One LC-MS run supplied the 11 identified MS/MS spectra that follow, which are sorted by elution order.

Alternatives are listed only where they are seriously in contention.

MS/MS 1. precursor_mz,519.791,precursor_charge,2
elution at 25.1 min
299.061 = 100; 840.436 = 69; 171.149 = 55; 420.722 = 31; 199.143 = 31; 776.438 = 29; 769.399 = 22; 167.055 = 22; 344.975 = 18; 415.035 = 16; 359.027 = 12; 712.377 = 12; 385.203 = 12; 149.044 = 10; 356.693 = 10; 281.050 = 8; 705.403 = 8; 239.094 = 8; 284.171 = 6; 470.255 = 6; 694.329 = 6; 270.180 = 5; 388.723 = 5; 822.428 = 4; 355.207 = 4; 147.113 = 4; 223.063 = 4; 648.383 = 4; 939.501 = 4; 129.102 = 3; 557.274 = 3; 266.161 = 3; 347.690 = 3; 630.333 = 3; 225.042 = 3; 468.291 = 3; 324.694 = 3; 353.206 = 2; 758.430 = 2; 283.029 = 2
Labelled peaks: 129.102 [y1-H2O], 147.113 [y1], 171.149 [a2], 199.143 [b2], 266.161 [y2-H2O], 270.180 [b3], 284.171 [y2], 324.694 [y6-CH4SO++], 353.206 [y7-CH4SO++], 355.207 [y3], 356.693 [y6++], 385.203 [y7++], 388.723 [y8-CH4SO++], 420.722 [y8++], 468.291 [y4], 470.255 [y9++], 648.383 [y6-CH4SO], 705.403 [y7-CH4SO], 712.377 [y6], 769.399 [y7], 776.438 [y8-CH4SO], 840.436 [y8], 939.501 [y9]
ID: VVAGPM(+15.99)LAHK
Confidence: firm
Intensity explained: 59%; Precursor neutral mass: 1037.567 Da

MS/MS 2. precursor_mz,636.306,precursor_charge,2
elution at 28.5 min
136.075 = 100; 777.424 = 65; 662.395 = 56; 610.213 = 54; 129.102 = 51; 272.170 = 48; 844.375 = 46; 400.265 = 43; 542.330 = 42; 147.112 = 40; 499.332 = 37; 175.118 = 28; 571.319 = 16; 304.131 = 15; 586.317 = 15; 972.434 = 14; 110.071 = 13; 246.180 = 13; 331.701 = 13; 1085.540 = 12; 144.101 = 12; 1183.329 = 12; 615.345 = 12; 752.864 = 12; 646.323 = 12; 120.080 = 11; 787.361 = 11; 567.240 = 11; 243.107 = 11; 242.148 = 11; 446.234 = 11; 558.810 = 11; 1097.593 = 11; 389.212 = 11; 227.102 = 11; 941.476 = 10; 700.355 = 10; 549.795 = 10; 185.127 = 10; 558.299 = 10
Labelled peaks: 136.075 [Imm-Y], 175.118 [y1], 272.170 [y2], 304.131 [a3], 331.701 [y5++], 389.212 [y6++], 400.265 [y3], 499.332 [y4], 610.213 [b5], 662.395 [y5], 777.424 [y6], 1085.540 [y8-H2O]
ID: (-17.03)-QGYYDYVKPR
Confidence: firm
Intensity explained: 51%; Precursor neutral mass: 1270.597 Da

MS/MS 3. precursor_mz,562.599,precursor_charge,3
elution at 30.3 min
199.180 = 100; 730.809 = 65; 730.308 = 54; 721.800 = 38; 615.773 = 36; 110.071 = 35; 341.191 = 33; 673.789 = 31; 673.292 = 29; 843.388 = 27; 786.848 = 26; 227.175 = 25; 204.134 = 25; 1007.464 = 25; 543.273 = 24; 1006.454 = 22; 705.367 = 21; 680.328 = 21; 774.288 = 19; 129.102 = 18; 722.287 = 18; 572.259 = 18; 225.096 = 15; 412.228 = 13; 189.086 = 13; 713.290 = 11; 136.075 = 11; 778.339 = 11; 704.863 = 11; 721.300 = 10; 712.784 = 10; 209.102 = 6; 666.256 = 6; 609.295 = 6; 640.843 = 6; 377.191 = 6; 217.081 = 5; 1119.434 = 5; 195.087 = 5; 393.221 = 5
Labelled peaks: 110.071 [Imm-H], 129.102 [y1-H2O], 136.075 [Imm-Y], 195.087 [int HG], 199.180 [a2], 204.134 [y2], 209.102 [int AH], 225.096 [int SH], 227.175 [b2], 341.191 [y3], 412.228 [y4], 543.273 [b5], 572.259 [b9++], 615.773 [y10++], 673.292 [b11++], 673.789 [b11++ M+1], 680.328 [b6], 721.300 [y12-H2O++], 721.800 [y12-NH3++], 730.308 [y12++], 730.809 [y12++ M+1], 778.339 [y13-NH3++], 786.848 [y13++], 843.388 [b7], 1006.454 [b8], 1007.464 [b8 M+1]
ID: LLNN(+0.98)SHYYHMAHGK
Confidence: good
Close rivals: LLN(+0.98)NSHYYHMAHGK, speculative
Positional isomers that this scan does not fully resolve.
Intensity explained: 84%; Precursor neutral mass: 1684.775 Da

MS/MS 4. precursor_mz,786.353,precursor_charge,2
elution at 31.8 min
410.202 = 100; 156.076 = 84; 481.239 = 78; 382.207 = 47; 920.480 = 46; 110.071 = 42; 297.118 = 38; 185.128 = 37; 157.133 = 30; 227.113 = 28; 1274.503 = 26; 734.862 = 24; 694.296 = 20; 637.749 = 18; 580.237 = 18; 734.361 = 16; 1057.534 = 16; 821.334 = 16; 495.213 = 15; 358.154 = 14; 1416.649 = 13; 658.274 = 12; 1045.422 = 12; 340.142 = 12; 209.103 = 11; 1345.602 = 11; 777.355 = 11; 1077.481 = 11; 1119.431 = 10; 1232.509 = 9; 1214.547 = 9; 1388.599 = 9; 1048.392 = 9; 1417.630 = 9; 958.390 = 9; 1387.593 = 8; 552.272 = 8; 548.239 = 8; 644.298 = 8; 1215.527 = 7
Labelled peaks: 110.071 [Imm-H], 156.076 [y1], 157.133 [a2], 185.128 [b2], 209.103 [y2-H2O], 227.113 [y2], 340.142 [y3-H2O], 358.154 [y3], 495.213 [y4], 580.237 [y9++], 637.749 [y10++], 658.274 [y5], 694.296 [y11++], 734.361 [b7-NH3], 777.355 [precursor-H2O++], 821.334 [y6], 958.390 [y7], 1045.422 [y8], 1077.481 [b9], 1214.547 [b10], 1274.503 [y10], 1345.602 [b11], 1387.593 [y11], 1388.599 [y11 M+1], 1416.649 [b12]
ID: ALLN(+0.98)NSHYYHMAH
Confidence: good
Close rivals: ALLNN(+0.98)SHYYHMAH, speculative
Positional isomers that this scan does not fully resolve.
Intensity explained: 54%; Precursor neutral mass: 1570.691 Da

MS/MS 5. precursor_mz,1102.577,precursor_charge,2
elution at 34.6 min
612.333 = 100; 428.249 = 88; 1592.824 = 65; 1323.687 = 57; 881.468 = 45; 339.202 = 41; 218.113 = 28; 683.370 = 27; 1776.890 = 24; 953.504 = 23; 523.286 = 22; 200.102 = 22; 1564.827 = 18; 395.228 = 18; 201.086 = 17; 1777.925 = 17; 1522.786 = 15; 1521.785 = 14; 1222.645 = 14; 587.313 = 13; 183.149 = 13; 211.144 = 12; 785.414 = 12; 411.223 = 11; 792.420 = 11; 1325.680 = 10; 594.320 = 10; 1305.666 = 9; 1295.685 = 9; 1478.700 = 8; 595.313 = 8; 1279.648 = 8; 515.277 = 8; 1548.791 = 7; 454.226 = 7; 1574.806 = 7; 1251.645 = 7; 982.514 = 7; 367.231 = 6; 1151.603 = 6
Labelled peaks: 183.149 [int PL-CO], 200.102 [y2-H2O], 201.086 [y2-NH3], 211.144 [int PL], 218.113 [y2], 339.202 [int PLQ], 395.228 [int PSPL], 411.223 [y4-NH3], 428.249 [y4], 454.226 [int PTAPS], 515.277 [y5], 523.286 [int PSPLQ], 587.313 [b5], 594.320 [y6-H2O], 612.333 [y6], 683.370 [y7], 785.414 [b7], 881.468 [y9], 953.504 [b9], 982.514 [y10], 1151.603 [b11], 1222.645 [b12], 1251.645 [y13], 1295.685 [a13], 1305.666 [b13-H2O], 1323.687 [b13], 1521.785 [b15], 1522.786 [b15 M+1], 1564.827 [a16], 1574.806 [b16-H2O], 1592.824 [b16], 1776.890 [b18]
ID: ITESRPTPAPTATPTAPSPLQA
Confidence: firm
Intensity explained: 91%; Precursor neutral mass: 2203.139 Da

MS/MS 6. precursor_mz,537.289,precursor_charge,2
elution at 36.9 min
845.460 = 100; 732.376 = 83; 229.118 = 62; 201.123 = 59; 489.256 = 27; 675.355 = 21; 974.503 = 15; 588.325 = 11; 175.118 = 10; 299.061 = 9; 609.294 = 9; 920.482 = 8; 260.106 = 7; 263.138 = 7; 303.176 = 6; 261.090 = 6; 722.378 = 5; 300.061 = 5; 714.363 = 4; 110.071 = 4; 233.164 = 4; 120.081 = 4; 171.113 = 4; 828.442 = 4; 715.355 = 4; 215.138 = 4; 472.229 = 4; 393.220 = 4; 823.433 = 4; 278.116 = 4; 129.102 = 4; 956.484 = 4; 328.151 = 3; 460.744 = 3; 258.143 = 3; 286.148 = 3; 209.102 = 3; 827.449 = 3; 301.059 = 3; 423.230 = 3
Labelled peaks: 171.113 [int LG], 175.118 [y1], 201.123 [a2], 229.118 [b2], 258.143 [int LGS], 286.148 [y2-NH3], 303.176 [y2], 423.230 [y7++], 472.229 [y3-NH3], 489.256 [y3], 588.325 [y4], 675.355 [y5], 714.363 [y6-H2O], 715.355 [y6-NH3], 732.376 [y6], 827.449 [y7-H2O], 828.442 [y7-NH3], 845.460 [y7], 956.484 [y8-H2O], 974.503 [y8]
ID: VELGSVWQR
Confidence: firm
Intensity explained: 81%; Precursor neutral mass: 1072.563 Da

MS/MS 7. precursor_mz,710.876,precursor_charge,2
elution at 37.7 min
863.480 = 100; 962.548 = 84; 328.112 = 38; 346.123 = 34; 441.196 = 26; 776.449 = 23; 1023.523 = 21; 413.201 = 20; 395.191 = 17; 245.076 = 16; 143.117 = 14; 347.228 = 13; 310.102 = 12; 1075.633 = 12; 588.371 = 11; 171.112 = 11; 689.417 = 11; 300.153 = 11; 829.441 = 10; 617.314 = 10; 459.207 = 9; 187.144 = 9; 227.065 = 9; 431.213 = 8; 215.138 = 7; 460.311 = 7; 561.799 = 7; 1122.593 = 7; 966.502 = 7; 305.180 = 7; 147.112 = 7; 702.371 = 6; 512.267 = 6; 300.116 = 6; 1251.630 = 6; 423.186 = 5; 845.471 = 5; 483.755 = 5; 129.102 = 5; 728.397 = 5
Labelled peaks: 129.102 [y1-H2O], 147.112 [y1], 187.144 [int TI-CO], 215.138 [int TI], 227.065 [b2-H2O], 245.076 [b2], 328.112 [b3-H2O], 346.123 [b3], 347.228 [y3], 431.213 [a4], 441.196 [b4-H2O], 459.207 [b4], 460.311 [y4], 588.371 [y6], 689.417 [y7], 702.371 [precursor-NH3++], 776.449 [y8], 845.471 [y9-H2O], 863.480 [y9], 962.548 [y10], 1075.633 [y11]
ID: EDTIVSSTGALSLK
Confidence: firm
Intensity explained: 70%; Precursor neutral mass: 1419.737 Da
Further peaks fit a co-eluting peptide: GIEVGHTFYLGTK (2+, m/z 711.37): 171.112 [b2], 300.153 [b3], 305.180 [y3], 728.397 [y6], 829.441 [y7], 966.502 [y8], 1023.523 [y9], 1122.593 [y10], 1251.630 [y11]

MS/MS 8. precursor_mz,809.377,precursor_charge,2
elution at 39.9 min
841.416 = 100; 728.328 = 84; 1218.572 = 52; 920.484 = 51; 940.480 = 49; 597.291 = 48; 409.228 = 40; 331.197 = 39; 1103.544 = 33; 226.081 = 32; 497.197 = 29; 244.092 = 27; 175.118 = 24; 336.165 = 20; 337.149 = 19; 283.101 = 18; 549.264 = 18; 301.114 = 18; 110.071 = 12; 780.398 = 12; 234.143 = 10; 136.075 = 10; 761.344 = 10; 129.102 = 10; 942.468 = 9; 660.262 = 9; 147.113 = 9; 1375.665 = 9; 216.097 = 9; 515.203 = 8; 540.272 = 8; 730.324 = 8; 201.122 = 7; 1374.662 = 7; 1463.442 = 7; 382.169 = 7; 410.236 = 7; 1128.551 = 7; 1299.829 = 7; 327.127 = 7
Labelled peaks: 110.071 [Imm-H], 136.075 [Imm-Y], 175.118 [y1], 216.097 [a2], 226.081 [b2-H2O], 244.092 [b2], 283.101 [b3-H2O], 301.114 [b3], 382.169 [b4-H2O], 409.228 [y3], 497.197 [b5-H2O], 515.203 [b5], 540.272 [y4], 597.291 [y5], 660.262 [b6-H2O], 728.328 [y6], 841.416 [y7], 940.480 [y8], 1103.544 [y9], 1218.572 [y10], 1374.662 [y12], 1375.665 [y12 M+1]
ID: ENGVDYVIMGMPHR
Confidence: firm
Intensity explained: 71%; Precursor neutral mass: 1616.739 Da

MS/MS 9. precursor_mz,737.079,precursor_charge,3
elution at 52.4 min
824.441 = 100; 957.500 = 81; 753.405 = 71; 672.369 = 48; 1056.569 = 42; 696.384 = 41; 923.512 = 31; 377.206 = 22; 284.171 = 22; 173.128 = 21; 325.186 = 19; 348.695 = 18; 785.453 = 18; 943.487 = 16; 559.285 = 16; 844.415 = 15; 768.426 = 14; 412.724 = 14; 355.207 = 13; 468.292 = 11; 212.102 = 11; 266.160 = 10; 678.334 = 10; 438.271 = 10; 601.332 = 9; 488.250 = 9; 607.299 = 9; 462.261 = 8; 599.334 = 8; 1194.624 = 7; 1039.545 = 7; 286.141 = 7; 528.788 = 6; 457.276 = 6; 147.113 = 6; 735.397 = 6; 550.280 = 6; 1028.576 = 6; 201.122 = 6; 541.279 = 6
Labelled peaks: 147.113 [y1], 212.102 [int PN], 266.160 [y2-H2O], 284.171 [y2], 286.141 [int IGD], 325.186 [int IPN], 348.695 [y6++], 355.207 [y3], 377.206 [y7++], 412.724 [y8++], 438.271 [int IPNI], 462.261 [y9++], 468.292 [y4], 488.250 [int PNIY], 550.280 [int PMLAH], 559.285 [int PNIYA], 599.334 [y5], 672.369 [int PNIYAI], 696.384 [y6], 753.405 [y7], 824.441 [y8], 923.512 [y9], 1194.624 [y12]
ID: TKIPNIYAIGDVVAGPMLAHK selected as M+1
Confidence: good
Intensity explained: 65%; Precursor neutral mass: 2208.215 Da (M+1 peak)

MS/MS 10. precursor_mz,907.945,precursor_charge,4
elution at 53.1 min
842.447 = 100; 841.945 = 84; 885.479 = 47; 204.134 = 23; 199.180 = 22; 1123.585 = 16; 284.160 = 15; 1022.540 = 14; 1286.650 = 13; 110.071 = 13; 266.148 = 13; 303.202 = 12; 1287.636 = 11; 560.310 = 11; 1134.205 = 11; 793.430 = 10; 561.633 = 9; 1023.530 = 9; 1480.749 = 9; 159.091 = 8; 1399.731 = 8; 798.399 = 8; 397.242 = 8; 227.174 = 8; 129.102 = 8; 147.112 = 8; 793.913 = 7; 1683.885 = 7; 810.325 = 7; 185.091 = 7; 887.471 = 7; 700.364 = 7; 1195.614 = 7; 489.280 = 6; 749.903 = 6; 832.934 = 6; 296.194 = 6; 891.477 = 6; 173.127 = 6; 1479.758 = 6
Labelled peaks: 110.071 [Imm-H], 129.102 [y1-H2O], 147.112 [y1], 159.091 [Imm-W], 185.091 [int PS], 204.134 [y2], 266.148 [int VPS-H2O], 284.160 [int VPS], 303.202 [y3], 397.242 [int PSVI], 489.280 [y4], 561.633 [y15+++], 700.364 [y12++], 749.903 [y13++], 832.934 [y15-H2O++], 841.945 [y15++], 842.447 [y15++ M+1], 885.479 [y8], 891.477 [y16++], 1022.540 [y9], 1123.585 [y10], 1286.650 [y11], 1399.731 [y12]
ID: IC(+57.02)VEGMAGGAVHIDYNC(+57.02)VPSVIYTHPEVAWVGK
Confidence: good
Intensity explained: 74%; Precursor neutral mass: 3627.751 Da

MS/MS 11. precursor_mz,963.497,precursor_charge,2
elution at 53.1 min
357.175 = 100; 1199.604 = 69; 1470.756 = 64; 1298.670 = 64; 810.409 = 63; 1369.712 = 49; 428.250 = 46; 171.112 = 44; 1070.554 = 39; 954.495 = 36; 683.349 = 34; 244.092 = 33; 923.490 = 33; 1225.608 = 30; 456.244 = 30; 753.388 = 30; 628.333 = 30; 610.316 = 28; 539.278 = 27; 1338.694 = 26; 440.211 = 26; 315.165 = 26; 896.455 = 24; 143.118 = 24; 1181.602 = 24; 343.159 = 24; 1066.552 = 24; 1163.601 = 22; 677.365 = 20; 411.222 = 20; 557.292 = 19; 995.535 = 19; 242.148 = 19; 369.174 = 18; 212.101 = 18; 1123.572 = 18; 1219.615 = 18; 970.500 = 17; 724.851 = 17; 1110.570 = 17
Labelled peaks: 143.118 [a2], 171.112 [b2], 242.148 [b3], 244.092 [int GAD], 343.159 [int GADV], 357.175 [b4], 428.250 [a5], 456.244 [b5], 539.278 [b6-H2O], 557.292 [b6], 610.316 [b7-H2O], 628.333 [b7], 753.388 [y8], 810.409 [y9], 923.490 [y10], 954.495 [precursor-H2O++], 1070.554 [y11], 1181.602 [y12-H2O], 1199.604 [y12], 1298.670 [y13], 1369.712 [y14], 1470.756 [y15]
ID: LGADVTAVEFLGHVGGVGID
Confidence: firm
Intensity explained: 69%; Precursor neutral mass: 1924.979 Da

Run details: Species sampled: Homo sapiens. Fragmentation type: HCD.